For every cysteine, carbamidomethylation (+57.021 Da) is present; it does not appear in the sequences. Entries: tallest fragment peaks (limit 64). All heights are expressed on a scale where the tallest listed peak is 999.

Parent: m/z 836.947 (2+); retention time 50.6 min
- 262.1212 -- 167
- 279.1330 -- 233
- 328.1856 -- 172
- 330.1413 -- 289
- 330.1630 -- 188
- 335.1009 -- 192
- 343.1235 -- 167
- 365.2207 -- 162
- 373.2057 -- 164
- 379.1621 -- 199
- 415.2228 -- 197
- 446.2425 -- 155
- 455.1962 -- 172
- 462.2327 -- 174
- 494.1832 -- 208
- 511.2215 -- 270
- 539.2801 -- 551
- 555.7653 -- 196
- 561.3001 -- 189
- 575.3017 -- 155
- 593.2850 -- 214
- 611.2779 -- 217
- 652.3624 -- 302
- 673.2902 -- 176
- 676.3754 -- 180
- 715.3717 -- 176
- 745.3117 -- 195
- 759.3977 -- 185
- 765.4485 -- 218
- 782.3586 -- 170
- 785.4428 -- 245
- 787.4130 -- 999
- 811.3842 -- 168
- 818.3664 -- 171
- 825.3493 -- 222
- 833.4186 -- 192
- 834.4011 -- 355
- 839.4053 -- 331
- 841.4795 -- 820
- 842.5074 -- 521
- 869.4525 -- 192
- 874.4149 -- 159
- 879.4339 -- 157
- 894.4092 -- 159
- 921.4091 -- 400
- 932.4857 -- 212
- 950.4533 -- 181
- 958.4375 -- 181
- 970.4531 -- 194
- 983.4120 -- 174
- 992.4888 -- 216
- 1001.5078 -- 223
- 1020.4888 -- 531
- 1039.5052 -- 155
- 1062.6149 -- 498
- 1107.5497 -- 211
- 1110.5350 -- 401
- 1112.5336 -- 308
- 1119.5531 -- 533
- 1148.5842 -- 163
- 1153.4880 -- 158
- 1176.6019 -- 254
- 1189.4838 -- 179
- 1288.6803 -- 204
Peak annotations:
  787.4130 y15++
  539.2801 y5
  1062.6149 y10
  652.3624 y6
  765.4485 y7
  611.2779 b6
  1288.6803 y12-NH3
What it could be:
#1 VPGNENPSILISFASK (strong, 90%)
PTMs: none
Matched intensity: 18%
Precursor neutral mass: 1671.879 Da
Order taken from the database: P2-N6, P7-I9, S12-K16

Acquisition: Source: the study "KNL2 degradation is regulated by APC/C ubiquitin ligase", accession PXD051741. Organism(s): Arabidopsis thaliana. Sample details: extract: IgG bead affinity purification, in-gel tryptic digest. Digest: trypsin. Spectra from maXis.